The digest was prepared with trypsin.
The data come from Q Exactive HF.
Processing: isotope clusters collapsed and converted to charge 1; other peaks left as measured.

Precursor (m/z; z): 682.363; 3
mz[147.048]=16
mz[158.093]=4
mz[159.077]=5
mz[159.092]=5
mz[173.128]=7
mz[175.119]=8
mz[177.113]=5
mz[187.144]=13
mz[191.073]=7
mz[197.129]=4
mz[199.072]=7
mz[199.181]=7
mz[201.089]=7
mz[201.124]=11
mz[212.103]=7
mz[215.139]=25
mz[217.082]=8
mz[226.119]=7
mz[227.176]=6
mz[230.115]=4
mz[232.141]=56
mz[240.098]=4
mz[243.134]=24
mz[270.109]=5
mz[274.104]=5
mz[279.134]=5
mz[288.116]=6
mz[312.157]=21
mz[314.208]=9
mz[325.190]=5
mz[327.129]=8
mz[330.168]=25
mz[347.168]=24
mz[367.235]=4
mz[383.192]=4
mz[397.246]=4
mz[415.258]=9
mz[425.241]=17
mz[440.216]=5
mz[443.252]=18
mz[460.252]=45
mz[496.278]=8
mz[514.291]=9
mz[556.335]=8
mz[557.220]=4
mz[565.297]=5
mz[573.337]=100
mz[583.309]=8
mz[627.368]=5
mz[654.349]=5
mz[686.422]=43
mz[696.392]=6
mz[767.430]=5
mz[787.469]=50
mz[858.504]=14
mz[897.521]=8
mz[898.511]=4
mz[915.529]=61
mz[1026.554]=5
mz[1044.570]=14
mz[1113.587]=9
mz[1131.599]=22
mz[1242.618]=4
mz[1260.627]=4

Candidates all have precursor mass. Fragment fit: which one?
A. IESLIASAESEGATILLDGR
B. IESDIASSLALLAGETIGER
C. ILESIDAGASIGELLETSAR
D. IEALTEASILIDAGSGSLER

Answer: A, IESLIASAESEGATILLDGR. Count of matched b and y ions: 16 for A, 3 for B, 4 for C and 2 for D.

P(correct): 0.99
Ions assigned: y1-NH3+ 158.093; AS internal 159.077; SL-CO internal 173.128; y1+ 175.119; ES-H2O internal 199.072; LI-CO internal 199.181; AE internal 201.089; SL internal 201.124; ASA-H2O internal 212.103; a2+ 215.139; ES internal 217.082; LI internal 227.176; ASA internal 230.115; y2+ 232.141; b2+ 243.134; SEG internal 274.104; b3-H2O+ 312.157; SLI internal 314.208; b3+ 330.168; y3+ 347.168; a4+ 415.258; b4-H2O+ 425.241; b4+ 443.252; y4+ 460.252; b5+ 556.335; y5+ 573.337; b6+ 627.368; y6+ 686.422; b7-H2O+ 696.392; b8-H2O+ 767.430; y7+ 787.469; y8+ 858.504; y9-H2O+ 897.521; y9-NH3+ 898.511; y9+ 915.529; y10-H2O+ 1026.554; y10+ 1044.570; y11-H2O+ 1113.587; y11+ 1131.599